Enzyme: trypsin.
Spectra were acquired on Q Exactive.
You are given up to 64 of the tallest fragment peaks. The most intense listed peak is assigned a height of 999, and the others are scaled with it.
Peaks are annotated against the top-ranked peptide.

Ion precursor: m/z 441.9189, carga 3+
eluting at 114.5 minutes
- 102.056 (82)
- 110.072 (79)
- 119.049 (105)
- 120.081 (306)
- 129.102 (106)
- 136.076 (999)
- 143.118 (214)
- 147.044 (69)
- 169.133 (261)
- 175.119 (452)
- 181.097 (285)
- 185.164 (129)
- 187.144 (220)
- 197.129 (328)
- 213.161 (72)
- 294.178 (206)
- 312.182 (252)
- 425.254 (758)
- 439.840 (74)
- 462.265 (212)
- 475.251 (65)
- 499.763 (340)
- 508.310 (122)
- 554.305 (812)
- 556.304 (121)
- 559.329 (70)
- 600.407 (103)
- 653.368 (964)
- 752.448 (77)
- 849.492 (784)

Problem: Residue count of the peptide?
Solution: 11 residues in total.

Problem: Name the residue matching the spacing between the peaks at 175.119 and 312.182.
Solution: gap=137.063; residue=histidine (H); residue mass=137.059

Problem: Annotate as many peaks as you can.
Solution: 175.119 y1, 312.182 y2, 425.254 y3, 554.305 y4, 653.368 y5, 752.448 y6, 849.492 y7, 475.251 b4, 169.133 internal PV-CO, 197.129 internal PV, 508.310 internal PTLPV, 102.056 immonium E, 110.072 immonium H, 136.076 immonium Y

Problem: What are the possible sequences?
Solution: YPTLPVVELHR, probability 0.99

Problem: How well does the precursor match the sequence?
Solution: Calculated m/z: 441.9188; error: +0.2 ppm.

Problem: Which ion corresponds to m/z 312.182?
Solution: Ion: y2. m/z: 312.182. Corresponds to the last 2 residues (HR), charge 1+.

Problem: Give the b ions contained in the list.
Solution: b4.

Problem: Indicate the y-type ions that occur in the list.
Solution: y1, y2, y3, y4, y5, y6 and y7.